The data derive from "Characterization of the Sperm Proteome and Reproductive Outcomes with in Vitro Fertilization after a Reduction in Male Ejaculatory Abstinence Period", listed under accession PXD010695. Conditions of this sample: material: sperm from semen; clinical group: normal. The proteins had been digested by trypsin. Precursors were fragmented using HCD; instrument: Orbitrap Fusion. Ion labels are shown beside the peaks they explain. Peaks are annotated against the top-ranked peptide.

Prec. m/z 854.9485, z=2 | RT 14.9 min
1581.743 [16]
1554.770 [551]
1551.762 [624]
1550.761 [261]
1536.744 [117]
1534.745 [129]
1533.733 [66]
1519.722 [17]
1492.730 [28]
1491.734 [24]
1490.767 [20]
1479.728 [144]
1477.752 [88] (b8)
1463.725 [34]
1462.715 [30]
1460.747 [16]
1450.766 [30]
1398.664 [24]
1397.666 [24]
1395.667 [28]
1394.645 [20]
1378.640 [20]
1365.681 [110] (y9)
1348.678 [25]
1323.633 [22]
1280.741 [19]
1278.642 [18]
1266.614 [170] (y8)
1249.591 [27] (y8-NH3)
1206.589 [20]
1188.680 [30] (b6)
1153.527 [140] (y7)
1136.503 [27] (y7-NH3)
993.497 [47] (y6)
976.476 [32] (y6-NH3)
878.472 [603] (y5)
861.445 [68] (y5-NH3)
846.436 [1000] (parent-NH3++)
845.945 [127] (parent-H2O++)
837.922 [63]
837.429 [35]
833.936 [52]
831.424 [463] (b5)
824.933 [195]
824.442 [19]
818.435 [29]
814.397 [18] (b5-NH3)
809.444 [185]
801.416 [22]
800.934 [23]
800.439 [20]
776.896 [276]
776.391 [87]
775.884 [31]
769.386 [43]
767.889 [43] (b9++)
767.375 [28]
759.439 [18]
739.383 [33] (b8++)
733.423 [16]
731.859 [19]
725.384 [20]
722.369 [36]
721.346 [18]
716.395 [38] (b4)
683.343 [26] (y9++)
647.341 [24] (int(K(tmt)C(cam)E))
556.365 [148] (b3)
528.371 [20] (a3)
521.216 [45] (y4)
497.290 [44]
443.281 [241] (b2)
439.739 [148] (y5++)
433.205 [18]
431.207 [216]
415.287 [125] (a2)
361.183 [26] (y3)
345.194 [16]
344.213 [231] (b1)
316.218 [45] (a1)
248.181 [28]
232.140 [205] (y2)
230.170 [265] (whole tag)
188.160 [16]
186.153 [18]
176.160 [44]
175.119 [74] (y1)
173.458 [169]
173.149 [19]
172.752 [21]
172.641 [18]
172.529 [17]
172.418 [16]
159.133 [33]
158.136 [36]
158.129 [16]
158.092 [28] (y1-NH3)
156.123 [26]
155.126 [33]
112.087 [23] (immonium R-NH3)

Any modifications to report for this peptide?
Affirmative: a TMT 6/10/11-plex tag on the N-terminus, carbamidomethylation on C4, a TMT 6/10/11-plex tag on K6 and carbamidomethylation on C7.

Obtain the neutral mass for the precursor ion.
1707.882 Da, the result of (m/z minus 1.00728) times 2.

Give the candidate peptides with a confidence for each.
(tmt)-NVIC(cam)DK(tmt)C(cam)EGR, probability 99%

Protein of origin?
DnaJ homolog subfamily A member 1 (DNAJA1, P31689), residues 131 to 140.

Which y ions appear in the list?
y1, y2, y3, y4, y5, y6, y7, y8 and y9.

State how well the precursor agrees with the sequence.
The calculated m/z is 854.9474, so the error is +1.3 ppm.